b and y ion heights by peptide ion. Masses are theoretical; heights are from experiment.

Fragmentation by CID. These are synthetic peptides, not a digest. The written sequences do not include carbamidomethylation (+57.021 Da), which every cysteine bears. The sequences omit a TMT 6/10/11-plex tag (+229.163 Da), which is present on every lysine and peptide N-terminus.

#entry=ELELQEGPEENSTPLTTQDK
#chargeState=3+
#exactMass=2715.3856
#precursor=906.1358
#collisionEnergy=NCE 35
#mass	INTENSITY	annotation
359.21	7	b1
376.28	59	y1
472.30	4	b2
491.30	19	y2
516.30	41	y7++
601.34	15	b3
610.34	11	y9++
619.36	59	y3
667.36	4	y10++
714.42	19	b4
720.41	30	y4
731.88	11	y11++
796.40	7	y12++
821.46	41	y5
842.48	100	b5
844.93	22	y13++
873.44	22	y14++
934.54	7	y6
971.52	41	b6
1028.55	26	b7
1031.59	100	y7
1058.53	4	y17++
1132.64	11	y8
1219.67	11	y9
1254.64	11	b9
1333.72	4	y10
1383.68	7	b10
1497.73	4	b11
1584.76	7	b12
1685.81	11	b13

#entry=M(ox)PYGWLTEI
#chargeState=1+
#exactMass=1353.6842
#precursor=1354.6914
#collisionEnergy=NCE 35
#mass	INTENSITY	annotation
474.26	2	b2
637.32	10	b3
694.34	9	b4
718.38	7	y6
880.42	41	b5
881.44	2	y7
978.49	100	y8
993.51	67	b6
1094.55	40	b7
1223.60	97	b8

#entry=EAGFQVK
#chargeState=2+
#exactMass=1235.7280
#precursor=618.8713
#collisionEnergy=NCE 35
#mass	INTENSITY	annotation
359.21	71	b1
375.74	4	y4++
376.28	82	y1
430.25	37	b2
475.34	40	y2
487.27	32	b3
603.40	39	y3
634.34	27	b4
750.47	24	y4
762.40	62	b5
807.49	66	y5
861.47	57	b6
878.53	100	y6

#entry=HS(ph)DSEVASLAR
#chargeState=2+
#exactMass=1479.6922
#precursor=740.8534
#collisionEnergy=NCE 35
#mass	INTENSITY	annotation
246.16	2	y2
359.24	9	y3
367.23	22	b1
373.21	1	y7++
433.17	3	b5++
446.27	12	y4
474.24	6	y9++
482.70	5	b6++
517.31	16	y5
518.22	6	b7++
534.23	7	b2
557.74	3	y10++
561.74	3	b8++
616.38	39	y6
618.28	13	b9++
649.25	40	b3
653.80	10	b10++
745.42	4	y7
832.45	100	y8
865.33	9	b5
947.48	60	y9
964.40	11	b6
1035.43	8	b7
1114.48	8	y10
1122.47	3	b8
1235.55	3	b9
1306.59	10	b10

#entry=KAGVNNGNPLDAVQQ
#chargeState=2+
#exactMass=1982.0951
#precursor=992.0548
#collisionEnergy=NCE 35
#mass	INTENSITY	annotation
445.24	1	y4
587.43	6	b1
607.36	10	b8++
655.88	3	b9++
658.47	3	b2
712.42	7	b10++
715.49	1	b3
770.40	100	y7
805.46	44	b12++
814.56	5	b4
854.99	42	b13++
884.45	3	y8
919.02	45	b14++
928.60	7	b5
941.47	1	y9
1042.64	3	b6
1099.66	2	b7
1169.55	1	y11
1213.71	25	b8
1325.64	1	y13
1396.68	2	y14
1423.84	6	b10
1538.87	9	b11
1609.91	4	b12
1708.97	12	b13

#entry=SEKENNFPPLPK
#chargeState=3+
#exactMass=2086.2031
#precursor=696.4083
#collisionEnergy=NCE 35
#mass	INTENSITY	annotation
317.20	1	b1
342.24	1	y4++
376.28	11	y1
390.76	32	y5++
402.26	2	b3++
446.24	1	b2
466.78	3	b4++
473.33	38	y2
523.80	3	b5++
580.82	27	b6++
586.41	6	y3
642.86	8	y9++
654.35	100	b7++
683.47	23	y4
702.88	5	b8++
751.41	2	b9++
780.52	52	y5
803.50	2	b3
807.95	13	b10++
821.49	3	y10++
886.01	2	y11++
927.59	4	y6
1041.63	1	y7
1046.59	1	b5
1160.63	3	b6
1307.70	14	b7